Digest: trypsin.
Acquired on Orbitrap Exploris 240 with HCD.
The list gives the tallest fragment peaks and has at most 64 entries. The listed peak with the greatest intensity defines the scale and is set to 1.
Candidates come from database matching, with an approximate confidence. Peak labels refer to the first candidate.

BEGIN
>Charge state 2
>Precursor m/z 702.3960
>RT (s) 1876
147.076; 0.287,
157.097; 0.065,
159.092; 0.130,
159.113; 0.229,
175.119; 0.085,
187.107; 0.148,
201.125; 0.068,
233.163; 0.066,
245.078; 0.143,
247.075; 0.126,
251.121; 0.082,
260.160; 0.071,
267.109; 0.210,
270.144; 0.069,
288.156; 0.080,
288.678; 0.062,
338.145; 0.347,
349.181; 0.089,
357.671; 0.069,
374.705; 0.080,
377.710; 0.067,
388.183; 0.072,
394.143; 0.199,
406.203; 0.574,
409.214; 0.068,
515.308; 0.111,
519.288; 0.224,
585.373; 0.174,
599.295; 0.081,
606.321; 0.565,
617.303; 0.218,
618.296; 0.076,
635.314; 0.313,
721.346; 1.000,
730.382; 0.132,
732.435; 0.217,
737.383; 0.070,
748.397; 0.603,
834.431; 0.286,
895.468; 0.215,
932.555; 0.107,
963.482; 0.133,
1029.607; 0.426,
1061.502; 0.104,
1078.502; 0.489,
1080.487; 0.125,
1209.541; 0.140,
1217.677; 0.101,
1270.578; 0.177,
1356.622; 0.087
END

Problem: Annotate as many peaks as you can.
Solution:
175.12  y1
585.37  y5
732.44  y6
932.56  y8
1029.61  y9
515.31  y9^2
1217.68  y11
187.11  b2
288.16  b3
270.14  b3-H2O
159.11  a2
260.16  a3

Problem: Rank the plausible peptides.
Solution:
1. SVTSPSIFPLSLR - 0.99

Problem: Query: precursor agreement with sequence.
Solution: Theoretical m/z = 702.3983, thus error = -3.3 ppm.

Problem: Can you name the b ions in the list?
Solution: b2 and b3.